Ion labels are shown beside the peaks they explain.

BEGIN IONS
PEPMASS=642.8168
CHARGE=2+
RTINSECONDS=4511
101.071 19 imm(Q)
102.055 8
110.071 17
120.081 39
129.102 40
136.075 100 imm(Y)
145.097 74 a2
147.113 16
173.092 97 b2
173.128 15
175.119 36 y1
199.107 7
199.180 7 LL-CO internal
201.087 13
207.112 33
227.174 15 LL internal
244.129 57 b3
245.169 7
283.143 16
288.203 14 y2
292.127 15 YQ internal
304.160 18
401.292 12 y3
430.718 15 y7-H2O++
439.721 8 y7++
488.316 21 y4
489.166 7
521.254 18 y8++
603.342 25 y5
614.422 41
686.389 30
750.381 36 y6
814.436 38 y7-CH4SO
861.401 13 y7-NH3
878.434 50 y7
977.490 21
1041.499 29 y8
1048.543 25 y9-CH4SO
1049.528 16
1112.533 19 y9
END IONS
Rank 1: TAAYQM[+15.9949]DSLLR
Match confidence: near certain, 99%
Mods: oxidation on M6 | Molecular formula: C54H89N15O19S | Theoretical neutral mass: 1283.6180 Da | Precursor mass error: +0.8 ppm | Backbone bonds with an ion: 9 of 10 | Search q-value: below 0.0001 | Protein: Exocyst complex component SEC15 (SEC15, P22224) | Position in protein: 354-364 | Species: Saccharomyces cerevisiae | Measured neutral mass: 1283.619 Da | Residues the ladder does not order: T1-A2

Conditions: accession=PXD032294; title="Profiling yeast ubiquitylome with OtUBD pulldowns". This sample is of Saccharomyces cerevisiae origin. The sample: material: whole cell lysate, affinity pulldown eluate; medium: YPD; time: mid-exponential phase. enzyme=trypsin. Tandem mass spectra were obtained on Q Exactive.